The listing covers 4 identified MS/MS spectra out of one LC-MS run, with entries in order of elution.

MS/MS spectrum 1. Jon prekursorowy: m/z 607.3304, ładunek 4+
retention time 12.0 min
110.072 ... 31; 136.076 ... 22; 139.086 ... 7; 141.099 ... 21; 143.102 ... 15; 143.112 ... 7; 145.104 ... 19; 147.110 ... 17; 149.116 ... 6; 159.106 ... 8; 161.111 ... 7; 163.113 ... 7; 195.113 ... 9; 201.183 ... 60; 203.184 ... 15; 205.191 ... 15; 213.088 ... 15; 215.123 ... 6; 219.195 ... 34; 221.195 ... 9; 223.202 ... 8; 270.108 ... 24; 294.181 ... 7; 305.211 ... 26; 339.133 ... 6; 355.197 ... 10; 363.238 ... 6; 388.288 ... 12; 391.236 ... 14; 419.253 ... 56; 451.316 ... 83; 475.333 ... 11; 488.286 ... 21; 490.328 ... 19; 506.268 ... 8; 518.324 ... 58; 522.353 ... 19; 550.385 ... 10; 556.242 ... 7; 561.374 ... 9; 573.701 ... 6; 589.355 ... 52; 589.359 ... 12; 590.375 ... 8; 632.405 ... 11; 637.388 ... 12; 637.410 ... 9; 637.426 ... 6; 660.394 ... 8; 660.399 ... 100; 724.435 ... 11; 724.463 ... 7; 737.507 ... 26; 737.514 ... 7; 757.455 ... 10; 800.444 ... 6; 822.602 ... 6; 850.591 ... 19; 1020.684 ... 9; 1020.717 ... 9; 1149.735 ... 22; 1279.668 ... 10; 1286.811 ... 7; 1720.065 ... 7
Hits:
1) (itraq8)-NVAAPPPPVPN(deam)GSAQSSVK(itraq8) (prob. 0.85)
2) (itraq8)-NVAAPPPPVPNGSAQ(deam)SSVK(itraq8) (prob. 0.05)
3) (itraq8)-NVAAPPPPVPNGSAQSSVK(itraq8) at M+1 (prob. 0.05)
PTMs: an iTRAQ 8-plex tag on the N-terminus, deamidation on N11 and an iTRAQ 8-plex tag on K19
Theoretical neutral mass: 2425.3426 Da
Precursor mass error: -20.6 ppm
Bonds covered: 10 of 18
What each peak is, taking the likeliest candidate:
110.072 ... 31 <?>; 136.076 ... 22 <?>; 139.086 ... 7 <?>; 141.099 ... 21 <?>; 143.102 ... 15 <?>; 143.112 ... 7 <?>; 145.104 ... 19 <?>; 147.110 ... 17 <?>; 149.116 ... 6 <?>; 159.106 ... 8 <?>; 161.111 ... 7 <?>; 163.113 ... 7 <?>; 195.113 ... 9 <?>; 201.183 ... 60 <?>; 203.184 ... 15 <?>; 205.191 ... 15 <?>; 213.088 ... 15 <?>; 215.123 ... 6 <?>; 219.195 ... 34 <?>; 221.195 ... 9 <?>; 223.202 ... 8 <?>; 270.108 ... 24 <int PN(deam)G>; 294.181 ... 7 <int PPV>; 305.211 ... 26 <cleaved tag>; 339.133 ... 6 <?>; 355.197 ... 10 <?>; 363.238 ... 6 <?>; 388.288 ... 12 <?>; 391.236 ... 14 <int PPPV>; 419.253 ... 56 <b1>; 451.316 ... 83 <y1>; 475.333 ... 11 <?>; 488.286 ... 21 <int PPPPV>; 490.328 ... 19 <a2>; 506.268 ... 8 <int PPVPN(deam)>; 518.324 ... 58 <b2>; 522.353 ... 19 <?>; 550.385 ... 10 <y2>; 556.242 ... 7 <int PN(deam)GSAQ>; 561.374 ... 9 <a3>; 573.701 ... 6 <?>; 589.355 ... 52 <?>; 589.359 ... 12 <b3>; 590.375 ... 8 <?>; 632.405 ... 11 <a4>; 637.388 ... 12 <?>; 637.410 ... 9 <?>; 637.426 ... 6 <y3>; 660.394 ... 8 <?>; 660.399 ... 100 <b4>; 724.435 ... 11 <?>; 724.463 ... 7 <y4>; 737.507 ... 26 <?>; 737.514 ... 7 <?>; 757.455 ... 10 <b5>; 800.444 ... 6 <?>; 822.602 ... 6 <?>; 850.591 ... 19 <?>; 1020.684 ... 9 <?>; 1020.717 ... 9 <?>; 1149.735 ... 22 <?>; 1279.668 ... 10 <y10>; 1286.811 ... 7 <?>; 1720.065 ... 7 <?>

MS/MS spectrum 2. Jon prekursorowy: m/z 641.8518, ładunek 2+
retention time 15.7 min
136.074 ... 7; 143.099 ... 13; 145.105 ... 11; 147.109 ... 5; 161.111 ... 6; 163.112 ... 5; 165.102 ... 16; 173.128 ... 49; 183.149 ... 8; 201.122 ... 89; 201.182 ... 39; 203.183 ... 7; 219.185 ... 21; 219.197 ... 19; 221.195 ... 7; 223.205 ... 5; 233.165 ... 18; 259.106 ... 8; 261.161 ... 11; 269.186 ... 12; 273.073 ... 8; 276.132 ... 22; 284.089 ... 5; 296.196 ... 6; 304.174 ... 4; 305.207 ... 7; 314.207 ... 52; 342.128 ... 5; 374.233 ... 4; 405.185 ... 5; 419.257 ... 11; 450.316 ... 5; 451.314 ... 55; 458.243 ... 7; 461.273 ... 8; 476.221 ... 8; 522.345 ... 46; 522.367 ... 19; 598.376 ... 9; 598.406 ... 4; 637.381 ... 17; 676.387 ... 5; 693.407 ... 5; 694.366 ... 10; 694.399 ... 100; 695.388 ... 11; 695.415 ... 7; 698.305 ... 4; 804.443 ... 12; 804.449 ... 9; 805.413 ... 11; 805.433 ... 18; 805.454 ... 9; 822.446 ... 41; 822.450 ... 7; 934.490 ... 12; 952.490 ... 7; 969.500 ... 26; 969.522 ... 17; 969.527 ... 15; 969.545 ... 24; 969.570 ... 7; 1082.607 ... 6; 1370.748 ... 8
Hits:
1) SLIFQGDAK(itraq8) (prob. 0.99)
PTMs: an iTRAQ 8-plex tag on K9
Theoretical neutral mass: 1281.7236 Da
Precursor mass error: -26.9 ppm
Bonds covered: 7 of 8
What each peak is:
136.074 ... 7 <?>; 143.099 ... 13 <?>; 145.105 ... 11 <?>; 147.109 ... 5 <?>; 161.111 ... 6 <?>; 163.112 ... 5 <?>; 165.102 ... 16 <?>; 173.128 ... 49 <a2>; 183.149 ... 8 <?>; 201.122 ... 89 <b2>; 201.182 ... 39 <?>; 203.183 ... 7 <?>; 219.185 ... 21 <?>; 219.197 ... 19 <?>; 221.195 ... 7 <?>; 223.205 ... 5 <?>; 233.165 ... 18 <int IF-CO>; 259.106 ... 8 <?>; 261.161 ... 11 <int IF>; 269.186 ... 12 <?>; 273.073 ... 8 <?>; 276.132 ... 22 <int FQ>; 284.089 ... 5 <?>; 296.196 ... 6 <b3-H2O>; 304.174 ... 4 <?>; 305.207 ... 7 <cleaved tag>; 314.207 ... 52 <b3>; 342.128 ... 5 <?>; 374.233 ... 4 <?>; 405.185 ... 5 <?>; 419.257 ... 11 <?>; 450.316 ... 5 <?>; 451.314 ... 55 <y1>; 458.243 ... 7 <?>; 461.273 ... 8 <b4>; 476.221 ... 8 <?>; 522.345 ... 46 <y2>; 522.367 ... 19 <?>; 598.376 ... 9 <?>; 598.406 ... 4 <?>; 637.381 ... 17 <y3>; 676.387 ... 5 <y4-H2O>; 693.407 ... 5 <?>; 694.366 ... 10 <?>; 694.399 ... 100 <y4>; 695.388 ... 11 <?>; 695.415 ... 7 <?>; 698.305 ... 4 <?>; 804.443 ... 12 <?>; 804.449 ... 9 <y5-H2O>; 805.413 ... 11 <?>; 805.433 ... 18 <y5-NH3>; 805.454 ... 9 <y5-H2O 13C>; 822.446 ... 41 <?>; 822.450 ... 7 <y5>; 934.490 ... 12 <?>; 952.490 ... 7 <y6-NH3>; 969.500 ... 26 <?>; 969.522 ... 17 <?>; 969.527 ... 15 <y6>; 969.545 ... 24 <?>; 969.570 ... 7 <?>; 1082.607 ... 6 <y7>; 1370.748 ... 8 <?>

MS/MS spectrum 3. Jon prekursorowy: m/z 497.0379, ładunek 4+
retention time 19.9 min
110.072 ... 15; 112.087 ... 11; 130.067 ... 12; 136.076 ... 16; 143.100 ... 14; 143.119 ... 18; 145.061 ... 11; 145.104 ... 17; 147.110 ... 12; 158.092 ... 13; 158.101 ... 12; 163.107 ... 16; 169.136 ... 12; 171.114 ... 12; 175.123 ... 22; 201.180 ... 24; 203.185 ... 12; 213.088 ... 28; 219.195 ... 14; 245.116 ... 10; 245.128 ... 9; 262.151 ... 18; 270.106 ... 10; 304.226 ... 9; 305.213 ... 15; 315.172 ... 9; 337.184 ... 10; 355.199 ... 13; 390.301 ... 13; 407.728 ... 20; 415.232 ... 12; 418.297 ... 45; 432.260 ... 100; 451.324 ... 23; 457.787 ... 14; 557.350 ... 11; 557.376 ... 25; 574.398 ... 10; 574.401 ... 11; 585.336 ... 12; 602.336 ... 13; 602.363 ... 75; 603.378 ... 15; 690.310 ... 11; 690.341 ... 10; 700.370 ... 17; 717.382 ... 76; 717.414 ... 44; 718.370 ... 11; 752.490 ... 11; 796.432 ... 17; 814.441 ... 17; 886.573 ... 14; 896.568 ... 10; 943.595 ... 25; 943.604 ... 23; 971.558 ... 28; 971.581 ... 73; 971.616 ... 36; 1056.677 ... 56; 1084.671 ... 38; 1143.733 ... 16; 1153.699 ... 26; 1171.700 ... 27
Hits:
1) (itraq8)-IRPVGSGLSPN(deam)GIGLSR (prob. 0.98)
PTMs: an iTRAQ 8-plex tag on the N-terminus and deamidation on N11
Theoretical neutral mass: 1984.1372 Da
Precursor mass error: -7.4 ppm
Bonds covered: 11 of 16
What each peak is:
110.072 ... 15 <?>; 112.087 ... 11 <imm. R-NH3>; 130.067 ... 12 <?>; 136.076 ... 16 <?>; 143.100 ... 14 <?>; 143.119 ... 18 <int GL-CO>; 145.061 ... 11 <int GS>; 145.104 ... 17 <?>; 147.110 ... 12 <?>; 158.092 ... 13 <y1-NH3>; 158.101 ... 12 <?>; 163.107 ... 16 <?>; 169.136 ... 12 <?>; 171.114 ... 12 <int GL>; 175.123 ... 22 <y1>; 201.180 ... 24 <?>; 203.185 ... 12 <?>; 213.088 ... 28 <int PN(deam)>; 219.195 ... 14 <?>; 245.116 ... 10 <?>; 245.128 ... 9 <y2-NH3>; 262.151 ... 18 <y2>; 270.106 ... 10 <int PN(deam)G>; 304.226 ... 9 <?>; 305.213 ... 15 <cleaved tag>; 315.172 ... 9 <?>; 337.184 ... 10 <?>; 355.199 ... 13 <int GLSP>; 390.301 ... 13 <a1>; 407.728 ... 20 <y8 2+>; 415.232 ... 12 <y4-NH3>; 418.297 ... 45 <b1>; 432.260 ... 100 <y4>; 451.324 ... 23 <?>; 457.787 ... 14 <b6 2+>; 557.350 ... 11 <?>; 557.376 ... 25 <b2-NH3>; 574.398 ... 10 <b2>; 574.401 ... 11 <?>; 585.336 ... 12 <y6-NH3>; 602.336 ... 13 <?>; 602.363 ... 75 <y6>; 603.378 ... 15 <?>; 690.310 ... 11 <?>; 690.341 ... 10 <?>; 700.370 ... 17 <y7-NH3>; 717.382 ... 76 <y7>; 717.414 ... 44 <?>; 718.370 ... 11 <?>; 752.490 ... 11 <b4-H2O>; 796.432 ... 17 <y8-H2O>; 814.441 ... 17 <y8>; 886.573 ... 14 <?>; 896.568 ... 10 <b6-H2O>; 943.595 ... 25 <a7>; 943.604 ... 23 <?>; 971.558 ... 28 <?>; 971.581 ... 73 <b7>; 971.616 ... 36 <?>; 1056.677 ... 56 <a8>; 1084.671 ... 38 <b8>; 1143.733 ... 16 <?>; 1153.699 ... 26 <b9-H2O>; 1171.700 ... 27 <b9>

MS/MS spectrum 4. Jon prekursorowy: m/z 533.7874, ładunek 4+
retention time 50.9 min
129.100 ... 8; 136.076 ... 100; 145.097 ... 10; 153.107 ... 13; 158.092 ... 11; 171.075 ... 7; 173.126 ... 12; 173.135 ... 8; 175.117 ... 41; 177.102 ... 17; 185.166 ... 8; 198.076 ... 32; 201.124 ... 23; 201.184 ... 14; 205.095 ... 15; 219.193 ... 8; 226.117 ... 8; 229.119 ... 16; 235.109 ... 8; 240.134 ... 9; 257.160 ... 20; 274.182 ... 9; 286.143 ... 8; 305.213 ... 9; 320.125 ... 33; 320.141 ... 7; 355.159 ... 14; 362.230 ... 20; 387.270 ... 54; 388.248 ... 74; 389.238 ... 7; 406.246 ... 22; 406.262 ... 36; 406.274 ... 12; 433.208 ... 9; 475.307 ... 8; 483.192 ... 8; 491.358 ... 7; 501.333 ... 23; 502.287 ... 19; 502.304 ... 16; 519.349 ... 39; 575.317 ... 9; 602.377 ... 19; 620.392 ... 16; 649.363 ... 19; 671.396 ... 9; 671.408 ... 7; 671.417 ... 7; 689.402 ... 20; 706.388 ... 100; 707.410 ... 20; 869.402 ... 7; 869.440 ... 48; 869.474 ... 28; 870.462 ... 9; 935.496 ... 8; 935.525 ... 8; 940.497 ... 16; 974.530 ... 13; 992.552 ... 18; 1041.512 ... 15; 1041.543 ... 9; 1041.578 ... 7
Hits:
1) (itraq8)-TLTSLN(deam)GVTAYGFDLVR (prob. 0.95)
PTMs: an iTRAQ 8-plex tag on the N-terminus and deamidation on N6
Theoretical neutral mass: 2131.1468 Da
Precursor mass error: -12.3 ppm
Bonds covered: 15 of 16
What each peak is:
129.100 ... 8 <?>; 136.076 ... 100 <imm. Y>; 145.097 ... 10 <?>; 153.107 ... 13 <?>; 158.092 ... 11 <y1-NH3>; 171.075 ... 7 <?>; 173.126 ... 12 <int SL-CO>; 173.135 ... 8 <?>; 175.117 ... 41 <y1>; 177.102 ... 17 <int GF-CO>; 185.166 ... 8 <?>; 198.076 ... 32 <?>; 201.124 ... 23 <int SL>; 201.184 ... 14 <?>; 205.095 ... 15 <int GF>; 219.193 ... 8 <?>; 226.117 ... 8 <?>; 229.119 ... 16 <int LN(deam)>; 235.109 ... 8 <int AY>; 240.134 ... 9 <?>; 257.160 ... 20 <y2-NH3>; 274.182 ... 9 <y2>; 286.143 ... 8 <int LN(deam)G>; 305.213 ... 9 <cleaved tag>; 320.125 ... 33 <int GFD>; 320.141 ... 7 <?>; 355.159 ... 14 <?>; 362.230 ... 20 <?>; 387.270 ... 54 <y3>; 388.248 ... 74 <?>; 389.238 ... 7 <?>; 406.246 ... 22 <?>; 406.262 ... 36 <b1>; 406.274 ... 12 <?>; 433.208 ... 9 <int GFDL>; 475.307 ... 8 <?>; 483.192 ... 8 <int YGFD>; 491.358 ... 7 <a2>; 501.333 ... 23 <b2-H2O>; 502.287 ... 19 <?>; 502.304 ... 16 <y4>; 519.349 ... 39 <b2>; 575.317 ... 9 <?>; 602.377 ... 19 <b3-H2O>; 620.392 ... 16 <b3>; 649.363 ... 19 <y5>; 671.396 ... 9 <?>; 671.408 ... 7 <?>; 671.417 ... 7 <?>; 689.402 ... 20 <b4-H2O>; 706.388 ... 100 <y6>; 707.410 ... 20 <b4>; 869.402 ... 7 <?>; 869.440 ... 48 <y7>; 869.474 ... 28 <?>; 870.462 ... 9 <?>; 935.496 ... 8 <?>; 935.525 ... 8 <b6>; 940.497 ... 16 <y8>; 974.530 ... 13 <b7-H2O>; 992.552 ... 18 <b7>; 1041.512 ... 15 <?>; 1041.543 ... 9 <y9>; 1041.578 ... 7 <?>

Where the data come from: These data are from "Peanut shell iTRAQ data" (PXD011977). The sample was taken from Arachis hypogaea. Sample details: run type: fraction series; material: shell; extract: high-pH reversed-phase peptide fraction; itraq channels: mixed treatment conditions. The digesting enzyme was trypsin. The data come from TripleTOF 5600.